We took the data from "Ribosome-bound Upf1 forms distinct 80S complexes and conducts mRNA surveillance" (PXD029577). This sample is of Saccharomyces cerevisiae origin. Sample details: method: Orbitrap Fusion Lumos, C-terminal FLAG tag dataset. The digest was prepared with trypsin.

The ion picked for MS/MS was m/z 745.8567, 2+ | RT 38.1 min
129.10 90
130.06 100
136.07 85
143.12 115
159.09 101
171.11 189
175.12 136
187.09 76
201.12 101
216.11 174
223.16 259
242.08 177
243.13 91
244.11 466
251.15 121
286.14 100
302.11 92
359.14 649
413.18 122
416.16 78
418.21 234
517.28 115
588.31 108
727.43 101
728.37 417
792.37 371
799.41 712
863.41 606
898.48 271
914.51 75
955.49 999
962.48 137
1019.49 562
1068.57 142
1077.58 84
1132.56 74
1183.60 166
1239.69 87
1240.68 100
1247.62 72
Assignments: 175.12 = y1 +R, 418.21 = y4 +GGE, 517.28 = y5 +V, 588.31 = y6 +A, 792.37 = y8 +GM[Oxidation], 863.41 = y9 +A, 962.48 = y10 +V, 1019.49 = y11 +G, 1132.56 = y12 +I, 1247.62 = y13 +D, 244.11 = b2 +GW, 359.14 = b3 +D, 728.37 = y8-64, 799.41 = y9-64, 898.48 = y10-64, 955.49 = y11-64, 1183.60 = y13-64, 216.11 = a2, 143.12 = int(IG-28), 171.11 = int(IG), 286.14 = int(DIG), 302.11 = int(WD), 159.09 = imm. W
Peptide matches:
  GWDIGVAGM[Oxidation]AVGGER (confidence 0.80)